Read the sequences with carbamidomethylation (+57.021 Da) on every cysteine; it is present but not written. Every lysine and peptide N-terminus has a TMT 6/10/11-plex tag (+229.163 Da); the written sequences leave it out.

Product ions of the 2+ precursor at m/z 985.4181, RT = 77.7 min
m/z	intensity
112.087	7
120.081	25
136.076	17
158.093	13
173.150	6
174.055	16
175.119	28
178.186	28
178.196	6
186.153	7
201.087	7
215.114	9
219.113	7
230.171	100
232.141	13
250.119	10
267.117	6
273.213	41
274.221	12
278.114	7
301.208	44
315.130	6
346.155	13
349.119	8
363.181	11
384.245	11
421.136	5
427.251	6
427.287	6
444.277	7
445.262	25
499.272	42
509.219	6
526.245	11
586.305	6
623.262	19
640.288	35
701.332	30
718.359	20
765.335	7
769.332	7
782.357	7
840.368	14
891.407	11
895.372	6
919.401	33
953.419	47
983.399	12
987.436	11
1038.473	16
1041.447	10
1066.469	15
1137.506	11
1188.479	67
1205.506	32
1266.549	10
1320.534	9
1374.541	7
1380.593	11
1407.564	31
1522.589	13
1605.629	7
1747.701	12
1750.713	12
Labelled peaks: 112.087 imm. R-NH3; 120.081 imm. F; 136.076 imm. Y; 158.093 y1-NH3; 175.119 y1; 201.087 int AE; 215.114 y2-NH3; 219.113 int FA; 230.171 whole tag; 232.141 y2; 250.119 int NY-CO; 273.213 a1; 278.114 int NY; 301.208 b1; 315.130 int AEN; 346.155 y3-NH3; 363.181 y3; 384.245 b2-CH4SO; 421.136 int SDW[Dioxidation]; 499.272 b3-CH4SO; 509.219 y4-NH3; 526.245 y4; 586.305 b4-CH4SO; 623.262 y5-NH3; 640.288 y5; 701.332 b5-CH4SO; 765.335 b5; 769.332 y6; 840.368 y7; 919.401 b6-CH4SO; 953.419 prec-CH4SO^2+; 983.399 b6; 987.436 y8; 1066.469 b7-CH4SO; 1137.506 b8-CH4SO; 1188.479 y9-NH3; 1205.506 y9; 1266.549 b9-CH4SO; 1320.534 y10; 1380.593 b10-CH4SO; 1407.564 y11; 1522.589 y12; 1605.629 y13-CH4SO
Proposed peptide: AM[Oxidation]DSDW[Dioxidation]FAENYMGR (confidence 90%)
Mods: oxidation on M2 and dioxidation on W6
Chemical formula: C81[13C]4H121N20[15N]O29S2
Bond coverage: 13 of 13
Neutral mass: 1968.822 Da
Order not shown by the fragments: none

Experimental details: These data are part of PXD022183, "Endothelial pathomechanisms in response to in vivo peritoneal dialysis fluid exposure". Sample: Homo sapiens. Protein cleavage by trypsin. Precursors were fragmented using HCD; instrument: Q Exactive.